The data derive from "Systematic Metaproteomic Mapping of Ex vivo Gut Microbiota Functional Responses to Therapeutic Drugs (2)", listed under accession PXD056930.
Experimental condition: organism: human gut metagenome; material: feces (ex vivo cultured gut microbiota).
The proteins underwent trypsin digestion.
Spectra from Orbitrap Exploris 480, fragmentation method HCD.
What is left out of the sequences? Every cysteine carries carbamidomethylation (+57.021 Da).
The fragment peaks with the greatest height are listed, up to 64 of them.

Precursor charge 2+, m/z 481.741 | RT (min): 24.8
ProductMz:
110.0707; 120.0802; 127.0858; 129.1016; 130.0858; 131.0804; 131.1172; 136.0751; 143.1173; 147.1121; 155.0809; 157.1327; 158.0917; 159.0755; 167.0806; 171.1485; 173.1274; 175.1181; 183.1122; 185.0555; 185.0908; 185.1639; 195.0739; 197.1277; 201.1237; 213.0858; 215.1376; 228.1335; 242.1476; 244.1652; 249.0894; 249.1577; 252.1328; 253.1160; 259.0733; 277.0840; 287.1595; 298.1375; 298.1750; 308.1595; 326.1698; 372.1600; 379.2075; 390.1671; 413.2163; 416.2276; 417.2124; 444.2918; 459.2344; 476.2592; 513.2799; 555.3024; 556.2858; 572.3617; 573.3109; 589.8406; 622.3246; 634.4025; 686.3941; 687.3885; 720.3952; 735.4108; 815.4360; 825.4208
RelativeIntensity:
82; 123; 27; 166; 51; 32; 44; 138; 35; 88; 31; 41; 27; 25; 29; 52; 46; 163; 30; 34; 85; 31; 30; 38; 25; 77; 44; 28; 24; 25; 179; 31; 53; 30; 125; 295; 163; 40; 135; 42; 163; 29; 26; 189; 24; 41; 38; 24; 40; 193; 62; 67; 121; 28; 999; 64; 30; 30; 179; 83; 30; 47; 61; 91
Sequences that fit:
  M(+15.99)ELPPGFR - confident, 99%
PTMs: oxidation on M1; Elemental formula: C43H67N11O12S; Monoisotopic mass: 961.4691 Da; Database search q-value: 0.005; Neutral mass: 961.467 Da
Fragment annotation: imm F (120.08), int. PG-CO (127.09), int. PG (155.08), y1-NH3 (158.09), y1 (175.12), b2-CH4SO (213.09), a2 (249.09), int. PPG (252.13), b2-H2O (259.07), b2 (277.08), y5++ (287.16), b3-CH4SO (326.17), b3-H2O (372.16), y3 (379.21), b3 (390.17), y4-NH3 (459.23), y4 (476.26), y5-NH3 (556.29), y5 (573.31), y6 (686.39), y7 (815.44)